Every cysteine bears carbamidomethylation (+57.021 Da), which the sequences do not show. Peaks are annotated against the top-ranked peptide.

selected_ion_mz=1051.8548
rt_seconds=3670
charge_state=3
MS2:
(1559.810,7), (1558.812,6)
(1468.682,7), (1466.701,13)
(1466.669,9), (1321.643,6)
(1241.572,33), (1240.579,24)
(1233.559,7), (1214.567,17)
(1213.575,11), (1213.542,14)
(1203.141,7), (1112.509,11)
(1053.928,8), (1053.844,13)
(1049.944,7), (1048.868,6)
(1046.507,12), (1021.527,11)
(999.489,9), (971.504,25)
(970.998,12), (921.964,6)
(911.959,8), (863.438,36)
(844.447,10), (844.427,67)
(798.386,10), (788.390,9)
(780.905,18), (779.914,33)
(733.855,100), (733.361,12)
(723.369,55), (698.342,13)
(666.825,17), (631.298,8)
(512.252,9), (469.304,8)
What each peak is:
- 733.86: y13++
- 844.43: b14++
- 723.37: b12++
- 779.91: b13++
- 971.50: b17++ iso1
- 666.83: b11++
- 1213.54: y10
- 698.34: y5
- 1466.70: y13
- 971.00: b17++
- 1112.51: y9
- 1021.53: b18++
- 798.39: y14++
- 512.25: y4
- 469.30: b4
- 631.30: b10++
- 1559.81: b13 iso1
- 1321.64: b23++
- 1558.81: b13
First choice: IIEIDEDNRYAIIEPGVTN[+0.9840]GELWAYMK
Reliability: 80%
Neutral mass: 3152.543 Da

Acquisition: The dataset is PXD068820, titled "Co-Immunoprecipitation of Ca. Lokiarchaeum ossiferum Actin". The material is from Candidatus Lokiarchaeum ossiferum. Digestion of the proteins employed trypsin. Analysis was carried out on timsTOF HT.